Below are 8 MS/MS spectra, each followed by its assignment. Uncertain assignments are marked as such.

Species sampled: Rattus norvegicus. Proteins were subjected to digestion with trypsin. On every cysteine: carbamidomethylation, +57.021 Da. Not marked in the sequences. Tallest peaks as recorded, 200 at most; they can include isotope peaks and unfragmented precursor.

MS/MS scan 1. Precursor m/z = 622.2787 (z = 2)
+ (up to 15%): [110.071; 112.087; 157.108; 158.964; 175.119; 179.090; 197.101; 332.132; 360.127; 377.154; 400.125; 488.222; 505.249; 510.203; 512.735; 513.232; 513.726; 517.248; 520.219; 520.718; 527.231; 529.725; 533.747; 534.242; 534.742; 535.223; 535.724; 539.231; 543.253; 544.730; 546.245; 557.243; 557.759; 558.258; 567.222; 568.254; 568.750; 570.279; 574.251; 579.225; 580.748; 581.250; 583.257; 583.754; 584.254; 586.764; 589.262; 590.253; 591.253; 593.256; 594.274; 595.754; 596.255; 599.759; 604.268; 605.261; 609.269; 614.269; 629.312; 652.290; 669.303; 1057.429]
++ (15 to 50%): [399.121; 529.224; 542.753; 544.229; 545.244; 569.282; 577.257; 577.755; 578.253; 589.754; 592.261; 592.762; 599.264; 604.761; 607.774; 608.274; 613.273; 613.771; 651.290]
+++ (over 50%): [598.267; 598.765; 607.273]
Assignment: none found

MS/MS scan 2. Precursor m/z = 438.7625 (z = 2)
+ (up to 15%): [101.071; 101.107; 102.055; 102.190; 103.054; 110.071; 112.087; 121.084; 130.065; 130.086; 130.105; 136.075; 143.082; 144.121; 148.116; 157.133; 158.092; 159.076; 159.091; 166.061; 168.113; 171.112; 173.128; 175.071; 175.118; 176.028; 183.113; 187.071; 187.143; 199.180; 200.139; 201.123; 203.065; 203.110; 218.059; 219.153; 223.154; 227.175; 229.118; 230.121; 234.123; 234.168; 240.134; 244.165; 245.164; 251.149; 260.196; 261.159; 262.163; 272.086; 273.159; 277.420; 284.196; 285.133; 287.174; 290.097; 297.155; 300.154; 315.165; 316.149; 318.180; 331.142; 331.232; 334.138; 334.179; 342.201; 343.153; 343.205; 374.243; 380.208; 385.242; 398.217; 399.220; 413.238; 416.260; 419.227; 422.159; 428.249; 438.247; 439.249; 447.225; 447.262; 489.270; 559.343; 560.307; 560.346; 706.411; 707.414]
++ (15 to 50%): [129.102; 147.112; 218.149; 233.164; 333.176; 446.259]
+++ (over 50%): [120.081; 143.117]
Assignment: GLFIIDAK
Probability: 0.95
Molecular formula: C42H69N9O11 | Calculated mass: 875.5117 Da | Order not shown by the fragments: G1-L2
Peak assignments: Imm-F (120.081); a2 (143.117); y2 (218.149); int LF-28 (233.164); y1-18 (129.102); y3 (333.176); y4 (446.259); y1 (147.112); int LF (261.159); y1-17 (130.086); b2 (171.112); y5 (559.343); int ID (229.118); y6 (706.411); Imm-F 13C (121.084); int IID (342.201); y2-18 (200.139); int II-28 (199.180); y2-17 (201.123); int LF-28 13C (234.168); a2 13C (144.121); y2 13C (219.153); y4 13C (447.262); int IDA (300.154); b3 (318.180); int II (227.175); y3 13C (334.179); y6 13C (707.414); y3-18 (315.165); int FIID (489.270); y5 13C (560.346); int LF 13C (262.163); int DA-28 (159.076); y4-18 (428.249); y1 13C (148.116); Imm-K (101.107); int IIDA (413.238); y3-17 (316.149); y1-18 13C (130.105); int DA (187.071); int LFI (374.243); int IID 13C (343.205); int ID 13C (230.121)

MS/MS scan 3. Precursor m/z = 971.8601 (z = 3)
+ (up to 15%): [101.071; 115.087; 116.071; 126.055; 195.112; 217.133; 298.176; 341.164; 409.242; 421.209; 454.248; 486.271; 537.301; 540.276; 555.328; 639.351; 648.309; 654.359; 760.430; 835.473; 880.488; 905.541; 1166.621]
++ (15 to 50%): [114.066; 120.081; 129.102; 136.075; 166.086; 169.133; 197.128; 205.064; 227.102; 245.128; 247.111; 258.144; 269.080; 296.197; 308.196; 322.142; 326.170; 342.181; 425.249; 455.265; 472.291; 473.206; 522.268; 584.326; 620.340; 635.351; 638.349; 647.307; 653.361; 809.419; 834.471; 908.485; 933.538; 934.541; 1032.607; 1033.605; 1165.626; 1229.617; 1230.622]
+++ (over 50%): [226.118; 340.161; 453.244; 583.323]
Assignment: no peptide assigned

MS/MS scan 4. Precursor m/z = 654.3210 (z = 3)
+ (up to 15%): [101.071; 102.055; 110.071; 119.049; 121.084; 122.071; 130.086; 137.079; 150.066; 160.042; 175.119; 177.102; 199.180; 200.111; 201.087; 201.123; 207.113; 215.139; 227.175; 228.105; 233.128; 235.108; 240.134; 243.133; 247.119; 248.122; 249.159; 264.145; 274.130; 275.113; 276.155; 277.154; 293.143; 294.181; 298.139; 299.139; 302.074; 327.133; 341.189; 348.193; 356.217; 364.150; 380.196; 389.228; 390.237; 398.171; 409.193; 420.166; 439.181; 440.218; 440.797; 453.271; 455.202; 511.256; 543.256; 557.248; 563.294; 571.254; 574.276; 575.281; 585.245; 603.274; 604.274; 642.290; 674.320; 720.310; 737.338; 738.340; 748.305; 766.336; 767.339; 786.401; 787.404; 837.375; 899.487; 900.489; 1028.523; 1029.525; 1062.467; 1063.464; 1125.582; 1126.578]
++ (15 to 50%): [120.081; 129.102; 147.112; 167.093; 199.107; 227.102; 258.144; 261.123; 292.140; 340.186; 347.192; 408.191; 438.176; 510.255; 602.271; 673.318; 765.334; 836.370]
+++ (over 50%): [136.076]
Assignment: not identified

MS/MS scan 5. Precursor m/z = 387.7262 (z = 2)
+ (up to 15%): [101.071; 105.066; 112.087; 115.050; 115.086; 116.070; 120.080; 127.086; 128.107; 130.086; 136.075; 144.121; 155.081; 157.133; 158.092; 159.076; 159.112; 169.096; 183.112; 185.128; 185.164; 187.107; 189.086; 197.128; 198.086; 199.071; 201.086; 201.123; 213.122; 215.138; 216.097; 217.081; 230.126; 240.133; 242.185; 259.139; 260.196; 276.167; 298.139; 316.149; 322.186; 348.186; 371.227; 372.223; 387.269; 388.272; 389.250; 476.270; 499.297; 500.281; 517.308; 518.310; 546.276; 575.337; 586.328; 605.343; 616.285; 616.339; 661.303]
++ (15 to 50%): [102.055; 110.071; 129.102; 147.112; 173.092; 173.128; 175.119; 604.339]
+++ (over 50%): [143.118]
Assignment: TVGLQTR
Probability: 0.75
Peak assignments: y1 (175.119); a2 (173.128); y4 (517.308); Imm-Q (101.071); b2-18 (183.112); y2-17 (259.139); y1-17 (158.092); y2 (276.167); b2 (201.123); b4 (371.227); y4-17 (500.281); y4-18 (499.297); b3-18 (240.133); Imm-R-17 (112.087); y4 13C (518.310)

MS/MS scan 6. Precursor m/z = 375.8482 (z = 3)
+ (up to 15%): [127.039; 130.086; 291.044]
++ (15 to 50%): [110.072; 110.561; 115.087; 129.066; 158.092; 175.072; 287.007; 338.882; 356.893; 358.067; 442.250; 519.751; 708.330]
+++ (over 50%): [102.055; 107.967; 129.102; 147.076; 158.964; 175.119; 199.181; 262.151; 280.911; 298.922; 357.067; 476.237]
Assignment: SSSRGPYESR
Probability: 0.90
Molecular formula: C45H72N16O18 | Calculated mass: 1124.5210 Da | Order not shown by the fragments: S3-R4, G5-E8
Peak assignments: y2 (262.151); a2 (147.076); Imm-E (102.055); y8^2+ (476.237); y1 (175.119); y9^2+ (519.751); y1-17 (158.092); y6 (708.330); b2 (175.072)

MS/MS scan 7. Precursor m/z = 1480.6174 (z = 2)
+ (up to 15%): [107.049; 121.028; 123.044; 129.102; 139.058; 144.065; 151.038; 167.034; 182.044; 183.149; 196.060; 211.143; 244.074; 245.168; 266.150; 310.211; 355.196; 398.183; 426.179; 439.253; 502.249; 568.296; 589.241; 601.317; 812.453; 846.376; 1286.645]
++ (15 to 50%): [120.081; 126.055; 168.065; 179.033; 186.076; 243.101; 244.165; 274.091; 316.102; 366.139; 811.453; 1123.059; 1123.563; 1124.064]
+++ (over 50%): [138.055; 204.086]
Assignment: not identified

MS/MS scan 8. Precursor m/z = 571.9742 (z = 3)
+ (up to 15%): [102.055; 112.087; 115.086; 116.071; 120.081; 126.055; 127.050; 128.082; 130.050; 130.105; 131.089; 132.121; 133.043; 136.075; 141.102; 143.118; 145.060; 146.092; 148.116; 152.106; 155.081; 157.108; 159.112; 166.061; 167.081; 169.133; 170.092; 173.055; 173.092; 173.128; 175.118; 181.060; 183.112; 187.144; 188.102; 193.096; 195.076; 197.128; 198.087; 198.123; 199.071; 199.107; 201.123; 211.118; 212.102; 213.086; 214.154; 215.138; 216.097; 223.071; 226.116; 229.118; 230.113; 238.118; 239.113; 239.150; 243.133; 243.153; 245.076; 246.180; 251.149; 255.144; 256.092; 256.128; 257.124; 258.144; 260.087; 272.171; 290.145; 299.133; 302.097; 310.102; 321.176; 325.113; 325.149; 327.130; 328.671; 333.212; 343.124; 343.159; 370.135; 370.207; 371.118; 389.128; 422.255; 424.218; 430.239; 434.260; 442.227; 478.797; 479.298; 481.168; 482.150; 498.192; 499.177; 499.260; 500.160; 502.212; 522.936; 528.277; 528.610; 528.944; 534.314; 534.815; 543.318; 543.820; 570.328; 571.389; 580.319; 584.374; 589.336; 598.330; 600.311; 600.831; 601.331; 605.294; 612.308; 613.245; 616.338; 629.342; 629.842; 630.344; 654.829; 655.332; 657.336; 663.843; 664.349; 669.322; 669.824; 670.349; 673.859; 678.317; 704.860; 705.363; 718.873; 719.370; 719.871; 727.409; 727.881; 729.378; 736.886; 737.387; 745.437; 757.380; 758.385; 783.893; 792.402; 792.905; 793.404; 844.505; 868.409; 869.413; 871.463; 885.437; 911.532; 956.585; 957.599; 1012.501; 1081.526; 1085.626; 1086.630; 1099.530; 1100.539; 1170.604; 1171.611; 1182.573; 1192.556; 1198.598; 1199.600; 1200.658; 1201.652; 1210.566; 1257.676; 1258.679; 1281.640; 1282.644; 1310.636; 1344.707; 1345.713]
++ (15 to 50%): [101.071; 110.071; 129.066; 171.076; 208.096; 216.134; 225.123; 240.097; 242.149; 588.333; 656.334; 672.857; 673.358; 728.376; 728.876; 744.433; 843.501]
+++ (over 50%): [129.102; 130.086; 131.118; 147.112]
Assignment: unidentified